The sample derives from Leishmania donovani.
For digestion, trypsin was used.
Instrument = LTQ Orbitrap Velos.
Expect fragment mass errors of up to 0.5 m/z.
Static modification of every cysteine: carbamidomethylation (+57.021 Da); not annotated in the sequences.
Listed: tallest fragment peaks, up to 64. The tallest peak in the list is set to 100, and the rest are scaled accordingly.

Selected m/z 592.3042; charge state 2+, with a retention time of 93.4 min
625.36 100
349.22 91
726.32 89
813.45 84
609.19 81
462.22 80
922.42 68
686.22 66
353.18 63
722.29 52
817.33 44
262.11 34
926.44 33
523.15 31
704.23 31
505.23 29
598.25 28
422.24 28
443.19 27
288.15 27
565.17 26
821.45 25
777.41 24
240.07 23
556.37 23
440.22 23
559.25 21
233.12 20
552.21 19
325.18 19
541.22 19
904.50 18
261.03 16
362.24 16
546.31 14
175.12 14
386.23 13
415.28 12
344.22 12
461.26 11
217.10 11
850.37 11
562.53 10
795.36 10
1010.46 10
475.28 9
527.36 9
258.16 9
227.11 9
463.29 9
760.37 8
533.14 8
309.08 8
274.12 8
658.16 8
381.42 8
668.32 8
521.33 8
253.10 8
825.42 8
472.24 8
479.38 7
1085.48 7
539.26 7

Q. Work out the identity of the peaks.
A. 175.12 y1, 240.07 b2-H2O, 258.16 b2, 262.11 y2, 349.22 y3, 353.18 b3-H2O, 440.22 b4-H2O, 462.22 y4, 463.29 y4 13C, 541.22 b5-H2O, 559.25 b5, 625.36 y5, 722.29 b6, 726.32 y6, 795.36 y7-H2O, 813.45 y7, 817.33 b7-H2O, 904.50 b8-H2O, 922.42 b8, 926.44 y8

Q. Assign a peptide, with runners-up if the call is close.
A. EQLSTYLSSR, probability 99%

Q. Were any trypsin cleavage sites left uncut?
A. No.

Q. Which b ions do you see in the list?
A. b2, b5, b6 and b8.